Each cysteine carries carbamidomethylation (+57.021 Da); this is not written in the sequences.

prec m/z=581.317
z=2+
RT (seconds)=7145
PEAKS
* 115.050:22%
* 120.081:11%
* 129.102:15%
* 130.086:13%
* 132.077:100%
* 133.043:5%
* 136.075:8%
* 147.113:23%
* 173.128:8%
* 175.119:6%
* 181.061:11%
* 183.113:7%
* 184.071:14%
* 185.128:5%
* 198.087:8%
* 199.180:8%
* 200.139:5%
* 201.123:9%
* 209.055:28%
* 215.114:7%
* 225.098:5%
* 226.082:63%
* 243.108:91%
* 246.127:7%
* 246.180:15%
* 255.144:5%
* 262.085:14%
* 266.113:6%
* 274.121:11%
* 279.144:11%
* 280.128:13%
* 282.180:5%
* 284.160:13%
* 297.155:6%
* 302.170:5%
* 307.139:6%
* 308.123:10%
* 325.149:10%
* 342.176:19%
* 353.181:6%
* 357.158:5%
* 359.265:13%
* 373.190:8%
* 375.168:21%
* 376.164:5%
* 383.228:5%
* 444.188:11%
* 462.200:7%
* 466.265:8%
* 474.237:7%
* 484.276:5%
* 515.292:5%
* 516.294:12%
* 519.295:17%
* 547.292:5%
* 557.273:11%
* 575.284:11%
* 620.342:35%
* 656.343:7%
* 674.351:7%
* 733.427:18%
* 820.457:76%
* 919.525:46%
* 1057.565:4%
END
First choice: NQVSLTCLVK - 0.99
Mods: only the fixed ones | Molecular formula: C49H88N14O16S | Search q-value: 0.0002 | Measured neutral mass: 1160.619 Da
Peaks accounted for:
b2	243.11
y7	820.46
b2-NH3	226.08
y8	919.53
y5	620.34
y1	147.11
LTC internal	375.17
b3	342.18
y6	733.43
y4	519.30
y1-H2O	129.10
y2	246.18
TC internal	262.09
SLT-H2O internal	284.16
y3	359.27
y1-NH3	130.09
CL internal	274.12
b3-NH3	325.15
SL internal	201.12
CLV internal	373.19
SL-CO internal	173.13
SLTC internal	462.20
SL-H2O internal	183.11
CL-CO internal	246.13
a2	215.11
TCLV internal	474.24
imm(C(cam))	133.04
b2-H2O	225.10
LTC-H2O internal	357.16
SLT internal	302.17
y9-H2O++	515.29

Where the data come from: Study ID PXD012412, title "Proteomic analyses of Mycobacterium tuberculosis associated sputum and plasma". Species listed for the study: Mycobacterium tuberculosis and Homo sapiens. Recorded for this sample: extract: FASP tryptic digest. Proteolysis: trypsin. Fragmentation was carried out by HCD, with Q Exactive as the instrument.